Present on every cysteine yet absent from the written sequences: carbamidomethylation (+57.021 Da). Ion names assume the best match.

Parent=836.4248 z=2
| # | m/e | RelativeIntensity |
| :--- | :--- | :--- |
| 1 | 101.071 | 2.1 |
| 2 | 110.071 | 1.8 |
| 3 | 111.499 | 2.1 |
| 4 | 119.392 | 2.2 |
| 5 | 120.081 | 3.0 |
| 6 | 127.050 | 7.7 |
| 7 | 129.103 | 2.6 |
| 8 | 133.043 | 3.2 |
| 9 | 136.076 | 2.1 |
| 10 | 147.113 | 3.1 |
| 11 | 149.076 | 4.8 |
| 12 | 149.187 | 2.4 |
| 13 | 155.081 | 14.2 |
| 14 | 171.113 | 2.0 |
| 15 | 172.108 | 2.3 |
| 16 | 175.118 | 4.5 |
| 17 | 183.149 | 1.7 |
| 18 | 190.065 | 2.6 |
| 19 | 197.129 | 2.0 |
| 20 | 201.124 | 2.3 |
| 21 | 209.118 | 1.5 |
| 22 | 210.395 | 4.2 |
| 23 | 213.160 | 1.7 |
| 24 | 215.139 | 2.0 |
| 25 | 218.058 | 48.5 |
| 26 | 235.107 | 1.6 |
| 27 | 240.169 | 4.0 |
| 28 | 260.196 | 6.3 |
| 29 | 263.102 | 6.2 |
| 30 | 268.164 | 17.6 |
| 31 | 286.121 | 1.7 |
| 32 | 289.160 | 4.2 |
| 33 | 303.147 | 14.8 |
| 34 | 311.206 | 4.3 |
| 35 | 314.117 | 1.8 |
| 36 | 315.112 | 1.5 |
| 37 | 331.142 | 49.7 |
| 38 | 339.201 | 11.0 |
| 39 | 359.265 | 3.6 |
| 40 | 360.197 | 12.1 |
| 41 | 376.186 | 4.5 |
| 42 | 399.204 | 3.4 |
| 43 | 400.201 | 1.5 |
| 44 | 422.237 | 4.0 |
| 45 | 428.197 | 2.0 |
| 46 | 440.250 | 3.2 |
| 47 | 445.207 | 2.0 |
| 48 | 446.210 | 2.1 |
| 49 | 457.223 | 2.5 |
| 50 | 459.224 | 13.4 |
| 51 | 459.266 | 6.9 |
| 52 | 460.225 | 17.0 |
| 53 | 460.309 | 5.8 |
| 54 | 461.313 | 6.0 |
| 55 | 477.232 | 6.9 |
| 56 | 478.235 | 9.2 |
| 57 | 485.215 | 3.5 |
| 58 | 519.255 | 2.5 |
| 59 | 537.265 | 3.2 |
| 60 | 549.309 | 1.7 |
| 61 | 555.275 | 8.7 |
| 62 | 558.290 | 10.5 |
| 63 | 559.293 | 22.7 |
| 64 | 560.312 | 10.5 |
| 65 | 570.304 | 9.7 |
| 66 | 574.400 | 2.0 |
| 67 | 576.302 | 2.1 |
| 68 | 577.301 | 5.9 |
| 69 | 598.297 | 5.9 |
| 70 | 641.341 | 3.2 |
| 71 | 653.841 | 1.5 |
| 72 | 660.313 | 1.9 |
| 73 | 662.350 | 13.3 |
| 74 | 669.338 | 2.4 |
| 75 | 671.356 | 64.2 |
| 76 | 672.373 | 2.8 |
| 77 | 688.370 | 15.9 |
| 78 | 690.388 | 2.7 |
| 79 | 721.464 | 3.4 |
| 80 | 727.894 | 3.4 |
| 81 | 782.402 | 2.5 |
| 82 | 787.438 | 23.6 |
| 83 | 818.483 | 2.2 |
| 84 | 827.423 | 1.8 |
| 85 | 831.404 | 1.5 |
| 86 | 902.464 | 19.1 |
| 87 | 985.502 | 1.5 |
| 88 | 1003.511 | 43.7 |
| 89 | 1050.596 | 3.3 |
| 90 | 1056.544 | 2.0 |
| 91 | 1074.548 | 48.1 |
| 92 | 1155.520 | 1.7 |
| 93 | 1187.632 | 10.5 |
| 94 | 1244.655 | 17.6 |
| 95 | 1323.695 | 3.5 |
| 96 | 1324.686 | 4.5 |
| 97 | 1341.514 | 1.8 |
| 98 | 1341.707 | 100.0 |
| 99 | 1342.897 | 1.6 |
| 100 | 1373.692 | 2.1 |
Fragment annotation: 101.071 = imm. Q | 133.043 = a1 | 155.081 = internal PG | 171.113 = internal GL | 175.118 = y1 | 190.065 = a2 | 201.124 = internal TV | 218.058 = b2 | 268.164 = internal GLP | 289.160 = y2 | 303.147 = a3 | 331.142 = b3 | 339.201 = internal PGLA | 360.197 = y3 | 400.201 = a4 | 428.197 = b4 | 440.250 = internal PGLAT | 457.223 = a5 | 459.266 = y4 | 485.215 = b5 | 555.275 = internal PGLATD | 560.312 = y5 | 570.304 = a6 | 598.297 = b6 | 641.341 = a7 | 662.350 = y13-H2O++ | 669.338 = b7 | 671.356 = y13++ | 688.370 = y6 | 727.894 = y14++ | 787.438 = y7 | 827.423 = prec-H2O++ | 902.464 = y8 | 985.502 = y9-H2O | 1003.511 = y9 | 1056.544 = y10-H2O | 1074.548 = y10 | 1187.632 = y11 | 1244.655 = y12 | 1323.695 = y13-H2O | 1324.686 = y13-NH3 | 1341.707 = y13
Ranking:
#1 CGLPGLATDVQTVANR, probability 99%
PTMs: only the fixed ones
Molecular formula: C69H118N22O24S
Calculated mass: 1670.8410 Da
Intensity explained: 73%
Bonds covered: 14 of 15
Neutral mass: 1670.835 Da
Termini: one end was not made by the enzyme

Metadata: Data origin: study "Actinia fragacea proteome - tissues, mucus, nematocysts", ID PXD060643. The biological material was derived from Actinia fragacea. Sample conditions: extract: SDT buffer protein extract, trypsin digest. Proteolytic enzyme: trypsin. Fragmentation by HCD; spectra measured on Q Exactive HF.